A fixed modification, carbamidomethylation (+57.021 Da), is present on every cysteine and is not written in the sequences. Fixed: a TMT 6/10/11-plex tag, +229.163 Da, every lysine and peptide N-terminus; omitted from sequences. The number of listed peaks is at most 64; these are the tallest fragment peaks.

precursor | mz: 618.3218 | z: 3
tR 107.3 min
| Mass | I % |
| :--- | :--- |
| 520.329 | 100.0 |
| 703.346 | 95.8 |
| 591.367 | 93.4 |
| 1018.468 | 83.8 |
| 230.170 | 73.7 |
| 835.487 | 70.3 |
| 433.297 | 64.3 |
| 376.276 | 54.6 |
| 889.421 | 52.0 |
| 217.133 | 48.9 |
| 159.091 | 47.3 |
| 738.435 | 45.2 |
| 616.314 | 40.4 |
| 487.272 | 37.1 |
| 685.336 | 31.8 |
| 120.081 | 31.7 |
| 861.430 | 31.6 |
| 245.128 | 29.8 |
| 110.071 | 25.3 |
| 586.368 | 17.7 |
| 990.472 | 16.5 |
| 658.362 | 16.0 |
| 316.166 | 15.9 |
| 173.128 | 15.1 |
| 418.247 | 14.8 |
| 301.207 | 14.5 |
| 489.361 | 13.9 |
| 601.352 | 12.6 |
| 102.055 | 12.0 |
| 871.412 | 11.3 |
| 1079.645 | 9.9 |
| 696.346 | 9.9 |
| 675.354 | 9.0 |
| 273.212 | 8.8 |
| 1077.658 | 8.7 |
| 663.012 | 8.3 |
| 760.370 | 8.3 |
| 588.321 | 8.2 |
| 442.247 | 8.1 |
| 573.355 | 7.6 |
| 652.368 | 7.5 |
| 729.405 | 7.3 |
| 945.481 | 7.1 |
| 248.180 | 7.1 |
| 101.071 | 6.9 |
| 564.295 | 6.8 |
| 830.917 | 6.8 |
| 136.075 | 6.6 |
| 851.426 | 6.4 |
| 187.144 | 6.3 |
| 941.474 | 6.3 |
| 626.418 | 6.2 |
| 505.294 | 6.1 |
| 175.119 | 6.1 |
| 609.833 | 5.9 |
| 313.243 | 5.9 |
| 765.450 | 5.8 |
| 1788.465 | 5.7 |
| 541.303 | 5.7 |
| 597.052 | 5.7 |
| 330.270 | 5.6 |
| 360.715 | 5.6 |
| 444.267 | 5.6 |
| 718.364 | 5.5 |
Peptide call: AADESWEPFASGK (99%)
Modifications: only the fixed ones; Chemical formula: C78[13C]8H127N17[15N]2O26; Explained intensity: 79%; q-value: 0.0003; Order not fixed by the main ion series: A2-D3
Marked peaks:
376.276 y1
433.297 y2
520.329 y3
591.367 y4
738.435 y5
835.487 y6
418.247 y6++
301.207 b1
487.272 b3
616.314 b4
703.346 b5
889.421 b6
1018.468 b7
573.355 y4-H2O
360.715 y5-H2O++
685.336 b5-H2O
871.412 b6-H2O
273.212 a1
588.321 a4
675.354 a5
861.430 a6
990.472 a7
217.133 PF-CO internal
245.128 PF internal
316.166 PFA internal
102.055 imm(E)
120.081 imm(F)
159.091 imm(W)
230.170 cleaved tag

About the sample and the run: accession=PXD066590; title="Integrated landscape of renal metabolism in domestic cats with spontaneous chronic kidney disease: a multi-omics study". The origin of the sample is Felis catus. Experimental condition: material: kidney medulla. Digestion protease: trypsin. Instrument for these spectra: Orbitrap Fusion Lumos.